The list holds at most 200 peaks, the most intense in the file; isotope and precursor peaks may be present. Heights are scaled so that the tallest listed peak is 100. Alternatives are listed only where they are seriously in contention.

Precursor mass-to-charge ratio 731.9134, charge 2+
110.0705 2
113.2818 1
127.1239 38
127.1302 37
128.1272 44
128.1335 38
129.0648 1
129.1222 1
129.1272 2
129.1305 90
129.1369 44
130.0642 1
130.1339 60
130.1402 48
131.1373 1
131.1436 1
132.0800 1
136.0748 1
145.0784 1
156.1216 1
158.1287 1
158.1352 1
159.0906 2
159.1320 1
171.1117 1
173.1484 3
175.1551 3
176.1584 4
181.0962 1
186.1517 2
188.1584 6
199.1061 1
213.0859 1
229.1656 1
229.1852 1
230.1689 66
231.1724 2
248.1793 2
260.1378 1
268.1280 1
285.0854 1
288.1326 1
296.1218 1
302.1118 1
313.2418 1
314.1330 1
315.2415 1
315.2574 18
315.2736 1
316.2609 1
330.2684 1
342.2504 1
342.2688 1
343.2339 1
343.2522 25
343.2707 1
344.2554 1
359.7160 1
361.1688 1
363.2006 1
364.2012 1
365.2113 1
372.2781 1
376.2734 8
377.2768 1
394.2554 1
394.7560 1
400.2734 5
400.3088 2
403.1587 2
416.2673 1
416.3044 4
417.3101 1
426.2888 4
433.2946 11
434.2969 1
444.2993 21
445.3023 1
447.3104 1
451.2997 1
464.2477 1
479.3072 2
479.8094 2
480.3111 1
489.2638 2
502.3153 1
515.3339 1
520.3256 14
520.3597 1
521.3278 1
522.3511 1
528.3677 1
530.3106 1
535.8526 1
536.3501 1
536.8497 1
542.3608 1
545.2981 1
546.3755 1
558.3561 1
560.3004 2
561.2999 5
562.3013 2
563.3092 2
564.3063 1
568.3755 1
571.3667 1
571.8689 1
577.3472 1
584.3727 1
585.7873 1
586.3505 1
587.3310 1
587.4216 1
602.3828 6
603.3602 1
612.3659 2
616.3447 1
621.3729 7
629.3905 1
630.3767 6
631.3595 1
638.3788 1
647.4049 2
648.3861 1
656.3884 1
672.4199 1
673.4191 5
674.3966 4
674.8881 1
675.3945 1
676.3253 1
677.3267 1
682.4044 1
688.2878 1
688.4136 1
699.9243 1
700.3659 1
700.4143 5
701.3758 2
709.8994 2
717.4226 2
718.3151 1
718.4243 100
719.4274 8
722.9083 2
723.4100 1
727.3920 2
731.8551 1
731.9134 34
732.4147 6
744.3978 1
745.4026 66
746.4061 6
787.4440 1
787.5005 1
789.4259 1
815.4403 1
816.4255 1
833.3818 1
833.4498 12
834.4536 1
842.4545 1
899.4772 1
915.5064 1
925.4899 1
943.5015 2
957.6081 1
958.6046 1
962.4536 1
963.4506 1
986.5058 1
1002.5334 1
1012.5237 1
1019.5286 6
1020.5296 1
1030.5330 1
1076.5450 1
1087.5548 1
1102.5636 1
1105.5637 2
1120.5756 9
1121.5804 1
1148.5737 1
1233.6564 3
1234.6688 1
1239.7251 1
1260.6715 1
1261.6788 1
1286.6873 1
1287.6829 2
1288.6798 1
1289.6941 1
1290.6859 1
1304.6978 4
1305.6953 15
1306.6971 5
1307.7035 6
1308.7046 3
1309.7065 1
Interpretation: [+229.1629]-LTWDPTSGK[+229.1629]
Estimated probability: 99%
Alternative assignments: -
PTMs: a TMT 6/10/11-plex tag on the N-terminus and a TMT 6/10/11-plex tag on K9
Precursor mass error: -7.6 ppm
Share of listed intensity explained: 84%
Bonds covered: 8 of 8
Precursor neutral mass: 1461.812 Da
Stretches of unproven order: none
Fragment annotation: reporter = 127.1239, reporter = 127.1302, reporter = 128.1272, reporter = 128.1335, reporter = 129.1272, reporter = 129.1305, reporter = 129.1369, reporter = 130.1339, reporter = 130.1402, reporter = 131.1373, reporter = 131.1436, Imm-W = 159.0906, internal PT-CO = 171.1117, internal PT-H2O = 181.0962, internal PT = 199.1061, internal DP = 213.0859, tag ion = 230.1689, tag ion isotope = 231.1724, internal TW-CO = 260.1378, internal TW = 288.1326, internal DPT-H2O = 296.1218, internal WD = 302.1118, internal DPT = 314.1330, a1 = 315.2574, a1 isotope = 316.2609, b1 = 343.2522, b1 isotope = 344.2554, y5++ = 359.7160, y1 = 376.2734, y1 isotope = 377.2768, internal TWD = 403.1587, y2-NH3 = 416.2673, a2 = 416.3044, a2 isotope = 417.3101, b2-H2O = 426.2888, y2 = 433.2946, y2 isotope = 434.2969, b2 = 444.2993, b2 isotope = 445.3023, y3-H2O = 502.3153, y3 = 520.3256, y3 isotope = 521.3278, a3 = 602.3828, y4-H2O = 603.3602, b3-H2O = 612.3659, y4 = 621.3729, b3 = 630.3767, y5-H2O = 700.4143, y5 = 718.4243, y5 isotope = 719.4274, parent-H2O++ = 722.9083, parent-H2O++ isotope = 723.4100, b4-H2O = 727.3920, parent++ = 731.9134, parent++ isotope = 732.4147, b4 = 745.4026, b4 isotope = 746.4061, y6-H2O = 815.4403, y6-NH3 = 816.4255, y6 = 833.4498, y6 isotope = 834.4536, b5 = 842.4545, a6 = 915.5064, b6-H2O = 925.4899, b6 = 943.5015, a7 = 1002.5334, b7-H2O = 1012.5237, y7 = 1019.5286, y7 isotope = 1020.5296, b7 = 1030.5330, b8 = 1087.5548, y8-H2O = 1102.5636, y8 = 1120.5756, y8 isotope = 1121.5804

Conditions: They suggest casein labelled with tandem mass tags (TMT) and measured in four runs, possibly as a method or standard test. Enzyme used for proteolysis: trypsin. Precursors were fragmented using HCD.